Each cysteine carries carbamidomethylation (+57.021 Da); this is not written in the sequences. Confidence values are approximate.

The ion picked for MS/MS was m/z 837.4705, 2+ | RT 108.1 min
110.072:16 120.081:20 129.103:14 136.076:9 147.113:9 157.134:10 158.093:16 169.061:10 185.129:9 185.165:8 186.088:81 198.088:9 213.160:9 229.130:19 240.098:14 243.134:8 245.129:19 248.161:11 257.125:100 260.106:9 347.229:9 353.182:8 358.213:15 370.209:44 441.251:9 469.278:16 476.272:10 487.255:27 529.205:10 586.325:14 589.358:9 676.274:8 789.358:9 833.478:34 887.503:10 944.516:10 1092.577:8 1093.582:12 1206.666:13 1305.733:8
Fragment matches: 147.113 -> y1, 248.161 -> y2, 347.229 -> y3, 476.272 -> y4, 589.358 -> y5, 833.478 -> y7, 1092.577 -> y9, 186.088 -> b2, 257.125 -> b3, 370.209 -> b4, 469.278 -> b5, 129.103 -> y1-H2O, 944.516 -> y8-NH3, 169.061 -> b2-NH3, 240.098 -> b3-NH3, 353.182 -> b4-NH3, 158.093 -> a2, 229.130 -> a3, 157.134 -> AL-CO internal, 185.129 -> AL internal, 185.165 -> LV-CO internal, 213.160 -> LV internal, 243.134 -> LE internal, 245.129 -> PF internal, 260.106 -> MQ internal, 358.213 -> PFL internal, 487.255 -> PFLE internal, 586.325 -> PFLEV internal, 120.081 -> F immonium
Potential peptides:
- NAALVIMQPFLEVTK | confident
Error: +2.5 ppm; Intensity explained: 83%; Backbone bonds with an ion: 11 of 14; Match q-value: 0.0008; Protein: Carbonyl reductase [NADPH] 2 (Cbr2, P08074); Location: 83-97; Taxon: Mus musculus; Neutral mass: 1672.926 Da; Peptide ends: one end was not made by the enzyme

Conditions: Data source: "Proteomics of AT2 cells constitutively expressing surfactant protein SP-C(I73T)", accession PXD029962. organism=Mus musculus. Conditions of this sample: strain: C57BL/6J; material: isolated lung alveolar type 2 cells; genotype: Sftpc I73T knock-in (I73T/CreERT). For digestion, trypsin was used. Run on Q Exactive HF, fragmented with HCD.